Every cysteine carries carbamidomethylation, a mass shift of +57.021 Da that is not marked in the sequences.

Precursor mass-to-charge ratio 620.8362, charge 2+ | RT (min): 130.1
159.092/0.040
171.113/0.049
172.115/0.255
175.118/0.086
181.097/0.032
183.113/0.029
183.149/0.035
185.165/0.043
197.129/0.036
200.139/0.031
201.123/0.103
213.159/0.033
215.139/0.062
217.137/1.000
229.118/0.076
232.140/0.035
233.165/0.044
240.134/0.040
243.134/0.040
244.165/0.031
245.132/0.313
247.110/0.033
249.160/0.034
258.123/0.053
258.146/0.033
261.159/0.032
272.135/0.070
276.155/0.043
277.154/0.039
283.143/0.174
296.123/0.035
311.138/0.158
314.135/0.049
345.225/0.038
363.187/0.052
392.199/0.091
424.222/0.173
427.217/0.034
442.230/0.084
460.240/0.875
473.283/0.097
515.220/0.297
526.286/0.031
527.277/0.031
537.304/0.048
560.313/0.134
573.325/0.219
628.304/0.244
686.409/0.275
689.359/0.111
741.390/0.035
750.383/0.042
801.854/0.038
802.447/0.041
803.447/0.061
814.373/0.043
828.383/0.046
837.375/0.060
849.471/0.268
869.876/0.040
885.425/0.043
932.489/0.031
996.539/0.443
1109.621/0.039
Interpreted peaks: 217.137 -> a2; 460.240 -> y4; 996.539 -> y8; 245.132 -> b2; 686.409 -> y6; 849.471 -> y7; 573.325 -> y5; 283.143 -> int(FY-CO); 424.222 -> int(IFY); 311.138 -> int(FY); 392.199 -> b3; 442.230 -> y4-H2O; 363.187 -> y3; 314.135 -> int(PSE); 537.304 -> int(IFYL); 233.165 -> int(IF-CO); 276.155 -> y2; 277.154 -> int(YL); 1109.621 -> y9; 296.123 -> int(PSE-H2O); 427.217 -> int(LPSE); 249.160 -> int(YL-CO); 258.146 -> y2-H2O; 261.159 -> int(IF)
Ranked matches:
  MIFYLLPSEK, 99%
Modifications: none
Molecular formula: C60H93N11O15S
Theoretical neutral mass: 1239.6573 Da
Mass error: +0.4 ppm
Explained intensity: 63%
Bond coverage: 8 of 9
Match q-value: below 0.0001
From protein: Uncharacterized protein (aq_644, O66885)
Protein positions: 1-10
Precursor neutral mass: 1239.658 Da
Residues the ladder does not order: E9-K10
Further peaks fit a co-eluting peptide: GNPTVEVEVELESGALGR (3+, m/z 619.32): 175.118 -> y1; 232.140 -> y2; 345.225 -> y3; 473.283 -> y5; 560.313 -> y6; 689.359 -> y7

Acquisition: organism=Aquifex aeolicus. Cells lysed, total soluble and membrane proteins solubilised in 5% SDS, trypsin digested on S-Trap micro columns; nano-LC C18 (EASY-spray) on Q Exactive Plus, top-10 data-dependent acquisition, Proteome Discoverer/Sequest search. Conditions of this sample: strain: VF5; material: cells; medium: SME mineral medium with thiosulfate under H2/CO2; time: late exponential phase; extract: total protein extract (5% SDS), S-Trap digestion. The sample was digested using trypsin. Method used for fragmentation: HCD.